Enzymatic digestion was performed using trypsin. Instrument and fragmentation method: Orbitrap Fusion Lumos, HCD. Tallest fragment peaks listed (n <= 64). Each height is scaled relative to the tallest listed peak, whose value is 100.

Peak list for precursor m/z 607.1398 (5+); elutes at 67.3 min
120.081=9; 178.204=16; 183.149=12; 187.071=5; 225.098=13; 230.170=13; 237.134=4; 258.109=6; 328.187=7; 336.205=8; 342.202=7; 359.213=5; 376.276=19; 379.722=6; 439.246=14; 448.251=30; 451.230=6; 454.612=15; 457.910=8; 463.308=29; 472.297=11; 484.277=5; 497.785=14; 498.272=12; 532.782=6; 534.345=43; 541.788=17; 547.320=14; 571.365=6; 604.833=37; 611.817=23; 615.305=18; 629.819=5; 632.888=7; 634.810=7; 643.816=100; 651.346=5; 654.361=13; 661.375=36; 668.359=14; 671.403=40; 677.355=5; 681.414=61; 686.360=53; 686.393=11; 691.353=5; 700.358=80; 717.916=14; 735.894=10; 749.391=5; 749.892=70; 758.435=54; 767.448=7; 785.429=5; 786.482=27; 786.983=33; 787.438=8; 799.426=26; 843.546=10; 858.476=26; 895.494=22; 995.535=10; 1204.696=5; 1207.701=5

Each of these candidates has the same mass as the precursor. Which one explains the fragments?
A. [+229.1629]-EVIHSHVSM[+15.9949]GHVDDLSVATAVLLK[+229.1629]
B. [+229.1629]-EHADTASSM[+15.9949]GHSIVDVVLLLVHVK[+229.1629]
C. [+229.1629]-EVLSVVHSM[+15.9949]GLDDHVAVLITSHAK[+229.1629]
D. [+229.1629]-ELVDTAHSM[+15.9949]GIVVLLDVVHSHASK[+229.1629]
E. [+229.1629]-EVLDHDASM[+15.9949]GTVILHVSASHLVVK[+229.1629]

D, that is, [+229.1629]-ELVDTAHSM[+15.9949]GIVVLLDVVHSHASK[+229.1629]. Tally of matched b and y ions: 4 for A, 2 for B, 6 for C, 29 for D and 4 for E.

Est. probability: 0.99
Peaks accounted for:
376.28  y1
463.31  y2
534.35  y3
671.40  y4
336.21  y4++
758.44  y5
379.72  y5++
895.49  y6
448.25  y6++
497.79  y7++
547.32  y8++
604.83  y9++
661.38  y10++
717.92  y11++
767.45  y12++
359.21  b1
472.30  b2
571.37  b3
686.39  b4
787.44  b5
858.48  b6
995.54  b7
498.27  b7++
541.79  b8++
615.31  b9++
643.82  b10++
700.36  b11++
749.89  b12++
799.43  b13++
439.25  y6-H2O++
532.78  b8-H2O++
634.81  b10-H2O++
691.35  b11-H2O++
225.10  internal HS
237.13  internal VH
328.19  internal LVD
342.20  internal LLD
451.23  internal DVVH
230.17  whole tag